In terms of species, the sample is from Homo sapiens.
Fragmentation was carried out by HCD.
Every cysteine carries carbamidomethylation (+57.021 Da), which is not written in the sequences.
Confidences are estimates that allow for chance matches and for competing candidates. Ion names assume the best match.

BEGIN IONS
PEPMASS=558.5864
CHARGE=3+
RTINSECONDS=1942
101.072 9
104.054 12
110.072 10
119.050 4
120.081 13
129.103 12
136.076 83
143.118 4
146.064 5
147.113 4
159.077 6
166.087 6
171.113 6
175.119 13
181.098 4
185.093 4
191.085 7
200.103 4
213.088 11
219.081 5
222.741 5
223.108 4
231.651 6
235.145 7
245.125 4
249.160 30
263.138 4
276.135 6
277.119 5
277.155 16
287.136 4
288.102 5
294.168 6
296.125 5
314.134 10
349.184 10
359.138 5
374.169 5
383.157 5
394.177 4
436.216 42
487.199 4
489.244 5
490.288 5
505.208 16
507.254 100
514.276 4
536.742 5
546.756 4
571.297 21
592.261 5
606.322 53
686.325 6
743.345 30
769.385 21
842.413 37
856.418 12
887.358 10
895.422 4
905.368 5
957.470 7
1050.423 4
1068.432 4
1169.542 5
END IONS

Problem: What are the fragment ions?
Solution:
175.12	y1
349.18	y3
436.22	y4
507.25	y5
606.32	y6
769.39	y7
856.42	y8
957.47	y9
1169.54	y11
219.08	b2
505.21	b5
905.37	b9
1068.43	b10
245.13	y2-NH3
489.24	y5-H2O
288.10	b3-H2O
359.14	b4-H2O
487.20	b5-H2O
887.36	b9-H2O
1050.42	b10-H2O
191.09	a2
143.12	internal-VA-CO
159.08	internal-SA
171.11	internal-VA
185.09	internal-PD-CO
200.10	internal-AQ
213.09	internal-PD
235.15	internal-YV-CO
263.14	internal-YV
287.14	internal-SAQ
296.13	internal-PDT-H2O
314.13	internal-PDT
374.17	internal-SSAQ
101.07	immonium Q
104.05	immonium M
136.08	immonium Y

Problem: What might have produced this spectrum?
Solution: MSSAQPDTSYVASSSR 0.99

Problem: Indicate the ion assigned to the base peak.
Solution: The ion y5 gives the peak at m/z 507.254; it corresponds to the last 5 residues (ASSSR), charge 1+.